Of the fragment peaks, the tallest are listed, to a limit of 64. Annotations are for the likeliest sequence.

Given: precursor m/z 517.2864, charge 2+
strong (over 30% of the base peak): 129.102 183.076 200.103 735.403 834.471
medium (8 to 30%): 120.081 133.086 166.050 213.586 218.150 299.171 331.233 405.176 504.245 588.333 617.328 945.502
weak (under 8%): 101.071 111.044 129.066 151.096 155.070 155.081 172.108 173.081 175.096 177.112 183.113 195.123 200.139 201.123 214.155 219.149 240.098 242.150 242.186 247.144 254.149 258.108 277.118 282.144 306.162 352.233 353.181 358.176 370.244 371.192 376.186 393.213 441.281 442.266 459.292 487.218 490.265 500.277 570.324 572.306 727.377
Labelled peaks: 200.103 (b2); 834.471 (y7); 183.076 (b2-NH3); 735.403 (y6); 405.176 (internal-FEQ); 218.150 (y2); 588.333 (y5); 504.245 (internal-QVFE); 299.171 (b3); 945.502 (y8-NH3); 331.233 (y3); 120.081 (imm F); 258.108 (internal-EQ); 277.118 (internal-FE); 247.144 (internal-VF); 242.186 (internal-LK); 101.071 (imm Q); 459.292 (y4); 172.108 (a2); 441.281 (y4-H2O); 219.149 (internal-VF-CO); 442.266 (y4-NH3); 376.186 (internal-VFE); 240.098 (internal-EQ-H2O); 371.192 (internal-EQL); 570.324 (y5-H2O); 242.150 (internal-QL); 200.139 (y2-H2O); 370.244 (internal-QLK); 201.123 (y2-NH3); 358.176 (internal-VFE-H2O); 353.181 (internal-EQL-H2O); 282.144 (b3-NH3); 214.155 (internal-QL-CO)
Rank 1: AQVFEQLKA, high, 99%
Precursor error: -2.1 ppm | Matched intensity: 77% | Cleavages seen: 6 of 8 | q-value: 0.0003 | Source protein: Small ribosomal subunit protein bS16 (rpsP, P74410) | Position in protein: 74-82 | Precursor neutral mass: 1032.558 Da

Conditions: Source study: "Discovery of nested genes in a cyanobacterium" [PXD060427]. Sample source (organism): Synechocystis sp. PCC 6803. Sample details: strain: PCC 6803 wild type; material: cells; genotype: wild type carrying rhamnose-inducible FLAG-tagged protein plasmid; medium: CD medium, high-density cultivation; time: 24 h after rhamnose induction; extract: anti-FLAG co-immunoprecipitation eluate. Enzymatic digestion was performed using trypsin. The data come from Q Exactive HF. Processing: isotope clusters collapsed and converted to charge 1; other peaks left as measured.